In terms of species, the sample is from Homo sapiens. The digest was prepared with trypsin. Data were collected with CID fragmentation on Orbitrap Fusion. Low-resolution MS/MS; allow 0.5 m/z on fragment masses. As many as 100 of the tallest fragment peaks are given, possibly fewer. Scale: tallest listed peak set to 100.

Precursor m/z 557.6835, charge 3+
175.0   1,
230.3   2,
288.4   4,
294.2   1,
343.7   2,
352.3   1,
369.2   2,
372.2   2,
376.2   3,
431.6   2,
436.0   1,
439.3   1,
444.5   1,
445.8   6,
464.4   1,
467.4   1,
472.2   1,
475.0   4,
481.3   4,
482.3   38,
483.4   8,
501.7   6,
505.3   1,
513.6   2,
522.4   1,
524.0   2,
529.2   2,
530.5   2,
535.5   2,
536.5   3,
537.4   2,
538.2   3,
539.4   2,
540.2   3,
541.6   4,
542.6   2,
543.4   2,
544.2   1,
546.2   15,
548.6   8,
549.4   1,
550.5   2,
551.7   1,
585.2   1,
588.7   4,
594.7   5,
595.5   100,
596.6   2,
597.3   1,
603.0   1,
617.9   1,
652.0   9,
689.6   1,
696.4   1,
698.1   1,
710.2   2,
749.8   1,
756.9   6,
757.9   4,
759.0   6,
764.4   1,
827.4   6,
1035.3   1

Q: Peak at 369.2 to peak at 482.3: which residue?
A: That is a gap of 113.1, so it matches leucine or isoleucine (L/I) (residue mass 113.1).

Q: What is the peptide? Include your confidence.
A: (+229.16)-K(+229.16)VGFALDLPPR
Match confidence: almost certain, 99%

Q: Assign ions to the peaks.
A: y3 at 369.2, y4 at 482.3, b2++ at 343.7, b4++ at 445.8, b5++ at 481.3, b6++ at 538.2, b7++ at 595.5, b8++ at 652.0, y4 isotope at 483.4

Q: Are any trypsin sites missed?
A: 1, on the C-terminal side of K1.